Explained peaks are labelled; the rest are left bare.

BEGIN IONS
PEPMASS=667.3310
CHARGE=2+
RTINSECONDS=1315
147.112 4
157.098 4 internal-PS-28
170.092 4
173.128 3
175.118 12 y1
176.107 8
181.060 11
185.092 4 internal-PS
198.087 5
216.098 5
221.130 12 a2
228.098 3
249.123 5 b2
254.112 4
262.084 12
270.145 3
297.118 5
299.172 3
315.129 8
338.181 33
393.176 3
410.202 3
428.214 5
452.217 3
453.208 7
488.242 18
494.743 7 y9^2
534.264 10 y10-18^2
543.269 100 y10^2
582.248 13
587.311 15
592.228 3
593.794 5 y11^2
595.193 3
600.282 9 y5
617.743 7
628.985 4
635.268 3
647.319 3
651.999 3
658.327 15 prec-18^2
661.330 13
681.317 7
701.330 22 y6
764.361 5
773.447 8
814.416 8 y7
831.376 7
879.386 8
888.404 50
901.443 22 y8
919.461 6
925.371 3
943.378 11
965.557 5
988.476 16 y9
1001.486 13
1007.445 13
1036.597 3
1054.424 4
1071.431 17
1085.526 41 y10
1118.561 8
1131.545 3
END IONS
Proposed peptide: FTPSSLTSNSHR
P(correct): 99%
Modified residues: none; Share of listed intensity explained: 43%; Backbone bonds with an ion: 8 of 11; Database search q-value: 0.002; Precursor neutral mass: 1332.647 Da; Stretches of unproven order: S8-H11

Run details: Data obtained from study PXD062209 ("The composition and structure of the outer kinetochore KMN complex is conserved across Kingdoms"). Source organism: Arabidopsis thaliana. The sample: material: cell suspension culture; extract: GSrhino affinity purification, on-bead digest. Digested with trypsin. Run on Q Exactive.